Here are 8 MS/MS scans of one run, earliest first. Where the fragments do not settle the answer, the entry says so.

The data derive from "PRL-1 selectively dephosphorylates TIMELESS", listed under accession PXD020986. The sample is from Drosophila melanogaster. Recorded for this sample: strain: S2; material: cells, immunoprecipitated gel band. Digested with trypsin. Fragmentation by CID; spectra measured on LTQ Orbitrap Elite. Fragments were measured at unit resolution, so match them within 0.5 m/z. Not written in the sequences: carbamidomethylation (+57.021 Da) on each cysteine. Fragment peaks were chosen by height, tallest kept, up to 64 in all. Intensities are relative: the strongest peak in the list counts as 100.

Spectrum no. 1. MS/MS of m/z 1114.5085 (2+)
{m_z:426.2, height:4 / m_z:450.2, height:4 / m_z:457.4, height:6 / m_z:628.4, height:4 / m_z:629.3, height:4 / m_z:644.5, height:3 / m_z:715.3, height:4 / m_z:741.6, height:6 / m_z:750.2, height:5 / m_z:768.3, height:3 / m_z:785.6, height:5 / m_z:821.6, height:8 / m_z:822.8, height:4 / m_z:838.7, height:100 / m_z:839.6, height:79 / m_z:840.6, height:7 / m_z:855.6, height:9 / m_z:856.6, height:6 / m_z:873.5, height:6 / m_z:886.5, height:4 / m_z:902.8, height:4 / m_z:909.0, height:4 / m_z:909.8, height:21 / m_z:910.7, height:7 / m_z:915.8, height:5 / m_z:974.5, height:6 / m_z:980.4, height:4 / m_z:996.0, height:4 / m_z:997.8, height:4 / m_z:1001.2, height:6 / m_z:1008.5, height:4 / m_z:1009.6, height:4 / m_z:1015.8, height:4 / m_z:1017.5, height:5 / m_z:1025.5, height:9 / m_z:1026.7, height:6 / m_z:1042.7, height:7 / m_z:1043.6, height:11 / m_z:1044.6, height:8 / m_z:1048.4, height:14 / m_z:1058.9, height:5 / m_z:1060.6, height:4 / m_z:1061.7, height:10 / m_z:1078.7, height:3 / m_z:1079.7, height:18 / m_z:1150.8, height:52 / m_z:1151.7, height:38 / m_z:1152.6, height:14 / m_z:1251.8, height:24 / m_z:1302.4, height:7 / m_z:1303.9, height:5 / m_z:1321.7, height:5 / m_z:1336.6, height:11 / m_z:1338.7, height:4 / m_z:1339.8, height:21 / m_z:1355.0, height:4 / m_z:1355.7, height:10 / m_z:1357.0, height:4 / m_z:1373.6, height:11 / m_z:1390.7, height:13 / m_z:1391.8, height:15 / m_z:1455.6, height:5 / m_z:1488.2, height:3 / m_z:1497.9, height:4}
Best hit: SNQSNNSSASTPGSAPPSTPSPR
Probability: 90%
Lower-ranked matches: none close
Protein match: Methylcytosine dioxygenase TET (Tet, M9NEY8)
Protein positions: 2047-2069
Protein's organism: Drosophila melanogaster
Peak assignments: 644.5 (y6), 741.6 (y7), 838.7 (y8), 909.8 (y9), 1150.8 (y12), 1251.8 (y13), 1338.7 (y14), 1078.7 (b11), 1390.7 (b15), 821.6 (y8-NH3), 1321.7 (y14-NH3), 1391.8 (y15-H2O), 628.4 (b6-NH3), 715.3 (b7-NH3), 873.5 (b9-NH3), 1060.6 (b11-H2O), 1061.7 (b11-NH3), 1373.6 (b15-NH3), 910.7 (y9 iso1), 1151.7 (y12 iso1)

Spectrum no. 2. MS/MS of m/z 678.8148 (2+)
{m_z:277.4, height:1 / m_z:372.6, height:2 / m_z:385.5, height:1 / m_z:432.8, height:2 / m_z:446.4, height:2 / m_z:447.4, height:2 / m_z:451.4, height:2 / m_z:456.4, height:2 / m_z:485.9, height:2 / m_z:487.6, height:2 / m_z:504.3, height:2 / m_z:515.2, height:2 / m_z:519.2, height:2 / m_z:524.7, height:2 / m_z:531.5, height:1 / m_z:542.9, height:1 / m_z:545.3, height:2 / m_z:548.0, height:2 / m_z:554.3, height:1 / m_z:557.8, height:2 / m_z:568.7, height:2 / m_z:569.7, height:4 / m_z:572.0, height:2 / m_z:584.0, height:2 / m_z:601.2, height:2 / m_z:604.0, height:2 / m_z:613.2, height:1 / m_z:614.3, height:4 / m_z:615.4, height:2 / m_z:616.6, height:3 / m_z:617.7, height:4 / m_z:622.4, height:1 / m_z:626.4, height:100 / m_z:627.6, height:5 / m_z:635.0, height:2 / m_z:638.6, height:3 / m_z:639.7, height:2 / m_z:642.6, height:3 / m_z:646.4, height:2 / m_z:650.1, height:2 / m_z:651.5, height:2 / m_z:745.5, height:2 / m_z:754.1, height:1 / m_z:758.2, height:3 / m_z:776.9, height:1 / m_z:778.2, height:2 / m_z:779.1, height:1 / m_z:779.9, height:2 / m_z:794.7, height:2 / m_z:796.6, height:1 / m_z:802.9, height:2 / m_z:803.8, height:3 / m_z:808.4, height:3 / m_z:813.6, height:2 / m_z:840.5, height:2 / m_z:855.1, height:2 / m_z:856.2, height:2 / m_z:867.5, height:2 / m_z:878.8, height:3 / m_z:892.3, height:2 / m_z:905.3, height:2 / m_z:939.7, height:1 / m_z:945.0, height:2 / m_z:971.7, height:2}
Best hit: unidentified

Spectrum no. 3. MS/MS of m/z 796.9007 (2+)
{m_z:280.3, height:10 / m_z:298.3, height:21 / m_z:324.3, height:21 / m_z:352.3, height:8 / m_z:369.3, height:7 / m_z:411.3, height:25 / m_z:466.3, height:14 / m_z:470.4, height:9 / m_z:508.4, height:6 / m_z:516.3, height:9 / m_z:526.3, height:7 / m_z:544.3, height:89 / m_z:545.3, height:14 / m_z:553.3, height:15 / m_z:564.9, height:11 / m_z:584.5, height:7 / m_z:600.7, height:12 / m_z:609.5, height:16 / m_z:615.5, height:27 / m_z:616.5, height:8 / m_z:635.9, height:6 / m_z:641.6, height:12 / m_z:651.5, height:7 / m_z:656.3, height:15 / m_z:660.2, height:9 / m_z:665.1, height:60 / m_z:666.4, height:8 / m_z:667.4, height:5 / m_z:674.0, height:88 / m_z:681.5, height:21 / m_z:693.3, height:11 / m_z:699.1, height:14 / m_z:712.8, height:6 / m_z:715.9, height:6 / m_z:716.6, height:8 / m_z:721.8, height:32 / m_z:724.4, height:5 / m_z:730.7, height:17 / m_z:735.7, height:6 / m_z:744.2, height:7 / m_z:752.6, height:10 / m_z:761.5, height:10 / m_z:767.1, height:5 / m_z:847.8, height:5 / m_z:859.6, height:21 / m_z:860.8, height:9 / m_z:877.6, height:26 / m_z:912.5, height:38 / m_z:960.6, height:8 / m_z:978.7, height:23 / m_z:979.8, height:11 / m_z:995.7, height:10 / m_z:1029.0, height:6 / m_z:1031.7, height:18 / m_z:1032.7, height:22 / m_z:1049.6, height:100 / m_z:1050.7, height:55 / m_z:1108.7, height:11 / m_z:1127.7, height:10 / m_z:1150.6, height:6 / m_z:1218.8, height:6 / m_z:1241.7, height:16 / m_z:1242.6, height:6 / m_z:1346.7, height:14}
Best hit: not identified

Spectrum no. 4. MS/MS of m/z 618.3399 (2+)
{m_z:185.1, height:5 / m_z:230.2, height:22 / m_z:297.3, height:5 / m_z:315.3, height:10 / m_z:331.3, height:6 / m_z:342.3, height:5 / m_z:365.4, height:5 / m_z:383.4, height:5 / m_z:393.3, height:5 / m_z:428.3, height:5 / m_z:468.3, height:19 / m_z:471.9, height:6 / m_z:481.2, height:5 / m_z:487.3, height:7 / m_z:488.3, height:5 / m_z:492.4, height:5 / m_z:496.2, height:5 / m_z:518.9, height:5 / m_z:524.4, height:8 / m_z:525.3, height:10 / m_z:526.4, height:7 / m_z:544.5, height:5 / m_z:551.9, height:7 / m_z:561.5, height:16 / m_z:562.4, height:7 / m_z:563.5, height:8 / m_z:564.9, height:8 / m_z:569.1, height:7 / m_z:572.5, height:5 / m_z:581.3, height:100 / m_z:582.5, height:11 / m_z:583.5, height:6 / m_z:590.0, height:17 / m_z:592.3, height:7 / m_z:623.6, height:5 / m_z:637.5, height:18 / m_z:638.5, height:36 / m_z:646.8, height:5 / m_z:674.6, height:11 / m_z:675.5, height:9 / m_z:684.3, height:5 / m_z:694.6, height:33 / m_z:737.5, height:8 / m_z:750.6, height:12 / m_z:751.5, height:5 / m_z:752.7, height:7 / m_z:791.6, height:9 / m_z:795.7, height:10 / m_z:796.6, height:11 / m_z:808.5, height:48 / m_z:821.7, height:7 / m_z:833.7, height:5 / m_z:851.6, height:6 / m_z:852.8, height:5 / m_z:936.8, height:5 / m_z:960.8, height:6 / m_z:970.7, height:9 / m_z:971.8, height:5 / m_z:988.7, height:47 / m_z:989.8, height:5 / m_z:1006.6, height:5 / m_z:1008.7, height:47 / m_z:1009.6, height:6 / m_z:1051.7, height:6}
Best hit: no reliable match

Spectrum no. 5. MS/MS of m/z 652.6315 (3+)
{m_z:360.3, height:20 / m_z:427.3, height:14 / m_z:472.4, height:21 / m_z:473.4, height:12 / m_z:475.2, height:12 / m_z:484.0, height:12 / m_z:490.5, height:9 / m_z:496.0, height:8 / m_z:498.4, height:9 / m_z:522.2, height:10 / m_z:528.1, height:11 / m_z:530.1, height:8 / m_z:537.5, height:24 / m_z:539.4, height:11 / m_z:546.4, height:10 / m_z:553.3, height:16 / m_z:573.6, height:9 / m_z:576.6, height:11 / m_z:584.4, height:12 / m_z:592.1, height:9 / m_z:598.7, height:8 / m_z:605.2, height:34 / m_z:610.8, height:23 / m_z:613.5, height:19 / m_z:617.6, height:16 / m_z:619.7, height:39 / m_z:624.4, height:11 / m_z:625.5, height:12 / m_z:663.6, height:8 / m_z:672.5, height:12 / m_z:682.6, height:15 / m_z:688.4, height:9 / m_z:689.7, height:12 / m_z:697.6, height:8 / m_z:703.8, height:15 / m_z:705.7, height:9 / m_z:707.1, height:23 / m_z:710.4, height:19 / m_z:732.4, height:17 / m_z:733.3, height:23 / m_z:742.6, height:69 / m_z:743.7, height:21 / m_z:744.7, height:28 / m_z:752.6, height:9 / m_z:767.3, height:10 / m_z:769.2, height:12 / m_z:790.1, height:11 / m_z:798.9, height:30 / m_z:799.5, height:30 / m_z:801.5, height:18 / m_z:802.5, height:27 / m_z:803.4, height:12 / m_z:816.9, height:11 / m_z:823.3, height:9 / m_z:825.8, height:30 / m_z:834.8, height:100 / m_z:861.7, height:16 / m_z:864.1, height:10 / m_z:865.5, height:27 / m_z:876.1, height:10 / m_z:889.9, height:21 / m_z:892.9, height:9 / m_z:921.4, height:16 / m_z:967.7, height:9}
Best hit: none found

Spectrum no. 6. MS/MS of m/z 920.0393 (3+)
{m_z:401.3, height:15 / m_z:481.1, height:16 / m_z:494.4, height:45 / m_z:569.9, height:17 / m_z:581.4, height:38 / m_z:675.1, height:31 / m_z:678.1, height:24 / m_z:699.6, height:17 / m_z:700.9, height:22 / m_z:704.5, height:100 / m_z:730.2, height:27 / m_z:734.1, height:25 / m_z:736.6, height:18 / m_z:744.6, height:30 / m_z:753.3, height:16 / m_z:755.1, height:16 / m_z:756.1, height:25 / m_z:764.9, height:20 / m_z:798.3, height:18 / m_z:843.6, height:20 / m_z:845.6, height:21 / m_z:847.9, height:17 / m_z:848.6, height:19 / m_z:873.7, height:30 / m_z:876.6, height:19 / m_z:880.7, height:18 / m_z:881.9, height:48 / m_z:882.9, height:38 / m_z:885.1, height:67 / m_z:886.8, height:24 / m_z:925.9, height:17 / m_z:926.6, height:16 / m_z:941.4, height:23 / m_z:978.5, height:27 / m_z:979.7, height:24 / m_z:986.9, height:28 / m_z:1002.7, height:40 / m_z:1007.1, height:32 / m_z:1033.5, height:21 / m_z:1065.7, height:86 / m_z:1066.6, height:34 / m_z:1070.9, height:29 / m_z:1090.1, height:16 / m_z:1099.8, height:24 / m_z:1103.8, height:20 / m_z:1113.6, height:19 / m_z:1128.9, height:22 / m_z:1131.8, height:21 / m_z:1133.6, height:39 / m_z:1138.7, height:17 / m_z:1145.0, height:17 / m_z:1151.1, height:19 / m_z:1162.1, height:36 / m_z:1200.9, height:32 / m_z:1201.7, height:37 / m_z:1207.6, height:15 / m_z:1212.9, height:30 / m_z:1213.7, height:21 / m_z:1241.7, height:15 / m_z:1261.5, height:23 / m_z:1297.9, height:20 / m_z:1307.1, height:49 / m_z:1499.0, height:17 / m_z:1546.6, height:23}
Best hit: YTDSNGNSDDMDGSSFSSFYSSFIK
Probability: 90%
Lower-ranked matches: none close
Peak assignments: 494.4 (y4), 744.6 (y6), 978.5 (y8), 1065.7 (y9), 1212.9 (y10), 845.6 (y15^2), 1546.6 (b15), 678.1 (b13-H2O^2), 764.9 (b15-H2O^2), 881.9 (b17-H2O^2), 581.4 (y5 or b5), 1297.9 (b24-H2O^2 or y24^2), 1066.6 (y9 iso1), 1213.7 (y10 iso1)

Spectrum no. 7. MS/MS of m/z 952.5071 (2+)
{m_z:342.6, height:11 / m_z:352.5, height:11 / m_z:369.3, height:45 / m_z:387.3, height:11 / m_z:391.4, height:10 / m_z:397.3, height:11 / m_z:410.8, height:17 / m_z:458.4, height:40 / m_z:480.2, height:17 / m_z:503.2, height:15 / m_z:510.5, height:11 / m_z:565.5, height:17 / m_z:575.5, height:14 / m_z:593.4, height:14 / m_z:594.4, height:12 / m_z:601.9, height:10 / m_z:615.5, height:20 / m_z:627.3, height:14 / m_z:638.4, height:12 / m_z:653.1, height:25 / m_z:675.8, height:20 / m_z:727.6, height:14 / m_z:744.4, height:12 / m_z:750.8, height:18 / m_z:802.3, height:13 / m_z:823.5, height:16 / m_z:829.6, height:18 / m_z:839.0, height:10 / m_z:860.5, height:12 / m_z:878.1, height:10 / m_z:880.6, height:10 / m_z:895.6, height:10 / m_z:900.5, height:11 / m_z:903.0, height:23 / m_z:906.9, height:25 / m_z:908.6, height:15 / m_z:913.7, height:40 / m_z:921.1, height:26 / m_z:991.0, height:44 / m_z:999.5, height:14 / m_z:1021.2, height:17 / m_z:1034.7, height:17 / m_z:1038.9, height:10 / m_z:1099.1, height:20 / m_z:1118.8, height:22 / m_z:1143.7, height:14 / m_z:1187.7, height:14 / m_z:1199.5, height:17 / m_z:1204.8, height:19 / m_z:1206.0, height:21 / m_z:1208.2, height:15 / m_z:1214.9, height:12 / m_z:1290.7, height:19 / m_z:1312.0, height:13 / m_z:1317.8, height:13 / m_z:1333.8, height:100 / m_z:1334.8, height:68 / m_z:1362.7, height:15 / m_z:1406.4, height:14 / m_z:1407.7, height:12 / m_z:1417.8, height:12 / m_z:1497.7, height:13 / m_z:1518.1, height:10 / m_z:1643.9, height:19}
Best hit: unknown

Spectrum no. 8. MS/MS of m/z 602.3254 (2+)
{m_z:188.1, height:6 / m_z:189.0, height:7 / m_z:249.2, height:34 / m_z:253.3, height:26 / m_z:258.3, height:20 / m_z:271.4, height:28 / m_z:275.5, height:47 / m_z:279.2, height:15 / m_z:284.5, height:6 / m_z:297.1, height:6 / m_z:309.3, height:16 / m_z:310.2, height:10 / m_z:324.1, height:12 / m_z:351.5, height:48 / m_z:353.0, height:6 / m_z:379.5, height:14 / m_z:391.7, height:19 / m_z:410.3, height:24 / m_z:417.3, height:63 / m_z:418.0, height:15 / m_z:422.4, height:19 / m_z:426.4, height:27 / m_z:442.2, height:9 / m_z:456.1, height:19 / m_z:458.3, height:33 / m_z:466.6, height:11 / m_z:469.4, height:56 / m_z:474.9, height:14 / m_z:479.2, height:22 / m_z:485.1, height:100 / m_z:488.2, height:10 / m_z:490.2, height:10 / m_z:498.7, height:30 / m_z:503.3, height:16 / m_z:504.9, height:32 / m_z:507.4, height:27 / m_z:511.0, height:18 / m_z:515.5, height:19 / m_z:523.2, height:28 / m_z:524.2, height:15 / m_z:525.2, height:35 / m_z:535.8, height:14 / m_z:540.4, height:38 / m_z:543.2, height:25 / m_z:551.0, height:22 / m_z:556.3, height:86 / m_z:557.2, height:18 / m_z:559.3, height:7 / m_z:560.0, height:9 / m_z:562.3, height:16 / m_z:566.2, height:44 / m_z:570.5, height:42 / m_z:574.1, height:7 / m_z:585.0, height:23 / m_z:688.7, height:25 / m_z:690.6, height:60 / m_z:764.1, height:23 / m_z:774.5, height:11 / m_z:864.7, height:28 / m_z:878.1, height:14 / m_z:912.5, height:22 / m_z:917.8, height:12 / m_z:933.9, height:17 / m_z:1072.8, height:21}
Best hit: not identified